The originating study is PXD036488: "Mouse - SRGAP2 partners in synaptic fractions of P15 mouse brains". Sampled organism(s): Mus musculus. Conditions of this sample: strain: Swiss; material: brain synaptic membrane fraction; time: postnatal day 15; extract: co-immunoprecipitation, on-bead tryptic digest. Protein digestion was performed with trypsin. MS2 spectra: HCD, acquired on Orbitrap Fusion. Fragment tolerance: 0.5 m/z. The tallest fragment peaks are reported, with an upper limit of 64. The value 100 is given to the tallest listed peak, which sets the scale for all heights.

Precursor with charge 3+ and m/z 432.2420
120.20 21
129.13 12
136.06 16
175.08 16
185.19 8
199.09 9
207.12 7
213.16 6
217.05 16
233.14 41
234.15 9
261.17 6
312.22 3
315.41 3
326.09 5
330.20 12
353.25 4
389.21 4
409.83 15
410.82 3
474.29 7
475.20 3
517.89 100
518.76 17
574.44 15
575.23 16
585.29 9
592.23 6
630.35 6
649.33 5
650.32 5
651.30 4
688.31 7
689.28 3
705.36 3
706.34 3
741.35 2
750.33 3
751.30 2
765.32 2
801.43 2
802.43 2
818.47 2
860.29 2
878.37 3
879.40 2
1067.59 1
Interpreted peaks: {"517.89": "y9++", "233.14": "a2+", "120.20": "immonium F", "575.23": "y5-NH3+", "175.08": "y1+", "409.83": "y7++", "574.44": "y10++", "330.20": "b3-H2O+", "688.31": "y6-NH3+", "592.23": "y5+", "261.17": "b2+", "353.25": "y6++", "705.36": "y6+", "689.28": "y6-NH3+ isotope", "801.43": "y7-NH3+", "818.47": "y7+"}
Sequence: FISEIISSSRR
Assignment confidence: 99%
Mods: none | Formula: C56H95N17O18 | Monoisotopic mass: 1293.7041 Da | Intensity explained: 60% | Backbone bonds with an ion: 6 of 10 | From protein: Protein spire homolog 1 (Spire1, Q52KF3) | Residues: 550-560 | Taxon: Mus musculus | Order taken from the database: S3-E4, S7-R10